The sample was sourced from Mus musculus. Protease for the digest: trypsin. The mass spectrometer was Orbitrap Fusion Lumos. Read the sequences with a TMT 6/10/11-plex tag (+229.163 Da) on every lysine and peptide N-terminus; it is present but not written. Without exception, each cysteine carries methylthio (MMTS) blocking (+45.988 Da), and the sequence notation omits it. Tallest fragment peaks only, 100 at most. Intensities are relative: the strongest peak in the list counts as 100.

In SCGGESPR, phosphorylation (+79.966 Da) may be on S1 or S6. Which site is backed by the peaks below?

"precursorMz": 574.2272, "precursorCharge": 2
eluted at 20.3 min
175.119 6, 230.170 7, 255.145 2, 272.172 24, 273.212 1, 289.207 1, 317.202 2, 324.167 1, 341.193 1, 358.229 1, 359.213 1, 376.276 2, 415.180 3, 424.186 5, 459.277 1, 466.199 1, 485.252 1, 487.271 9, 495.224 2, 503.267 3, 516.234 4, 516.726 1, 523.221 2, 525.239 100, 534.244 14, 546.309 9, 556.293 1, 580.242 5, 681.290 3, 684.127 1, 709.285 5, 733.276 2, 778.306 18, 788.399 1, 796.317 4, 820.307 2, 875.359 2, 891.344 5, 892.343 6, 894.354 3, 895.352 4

SCGGES[Phospho]PR, modified at S6. A fit to b1 at 317.202, b4 at 580.242 and b5 at 709.285 is obtained with S6 and not with S1.

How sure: 0.99
Fragment matches:
y1 175.12
cleaved tag 230.17
y2-NH3 255.15
y2 272.17
a1 289.21
b1 317.20
y3-H3PO4 341.19
b2 466.20
a3 495.22
b3 523.22
prec-H3PO4^2 525.24
b4 580.24
a5 681.29
b5 709.29
y7-H3PO4 733.28
b6-H3PO4 778.31
b7-H3PO4 875.36